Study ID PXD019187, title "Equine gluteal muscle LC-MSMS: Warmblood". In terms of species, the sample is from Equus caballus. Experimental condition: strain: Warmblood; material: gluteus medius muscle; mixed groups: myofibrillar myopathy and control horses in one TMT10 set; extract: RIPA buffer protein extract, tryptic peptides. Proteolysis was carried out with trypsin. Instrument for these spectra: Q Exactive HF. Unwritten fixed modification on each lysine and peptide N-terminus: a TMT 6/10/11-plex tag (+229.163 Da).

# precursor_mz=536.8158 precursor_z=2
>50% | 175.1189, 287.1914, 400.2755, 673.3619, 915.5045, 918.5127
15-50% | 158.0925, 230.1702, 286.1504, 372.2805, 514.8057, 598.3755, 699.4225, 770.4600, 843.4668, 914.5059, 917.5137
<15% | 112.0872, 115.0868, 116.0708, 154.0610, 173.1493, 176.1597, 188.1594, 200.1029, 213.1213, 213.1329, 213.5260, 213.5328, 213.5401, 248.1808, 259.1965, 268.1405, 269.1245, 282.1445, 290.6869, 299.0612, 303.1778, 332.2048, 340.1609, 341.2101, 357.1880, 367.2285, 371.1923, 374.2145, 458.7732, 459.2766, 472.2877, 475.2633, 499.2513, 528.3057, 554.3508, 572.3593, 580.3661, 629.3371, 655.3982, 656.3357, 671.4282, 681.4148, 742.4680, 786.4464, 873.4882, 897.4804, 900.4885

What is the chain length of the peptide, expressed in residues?
8 amino acid residues.

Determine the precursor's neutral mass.
The value is 1071.617 Da, the product of (m/z − 1.00728) and 2.

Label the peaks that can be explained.
175.1189: y_1+, 303.1778: y_2+, 374.2145: y_3+, 475.2633: y_4+, 673.3619: y_6+, 786.4464: y_7+, 287.1914: b_1+, 400.2755: b_2+, 598.3755: b_4+, 699.4225: b_5+, 770.4600: b_6+, 158.0925: y_1-NH3+, 286.1504: y_2-NH3+, 357.1880: y_3-NH3+, 656.3357: y_6-NH3+, 580.3661: b_4-H2O+, 681.4148: b_5-H2O+, 259.1965: a_1+, 372.2805: a_2+, 671.4282: a_5+, 742.4680: a_6+, 528.3057: precursor-NH3++, 200.1029: internal-AQ, 371.1923: internal-PTTA, 499.2513: internal-PTTAQ, 112.0872: R-NH3 immonium, 230.1702: whole tag

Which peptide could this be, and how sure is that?
1) GLPTTAQR | 0.99

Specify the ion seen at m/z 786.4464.
That peak, m/z 786.4464, is y_7+: the last 7 residues (LPTTAQR), charge 1+.

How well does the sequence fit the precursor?
The calculated m/z is 536.8193, so the error is -6.4 ppm.

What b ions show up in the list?
b1, b2, b4, b5 and b6.

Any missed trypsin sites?
No missed cleavages.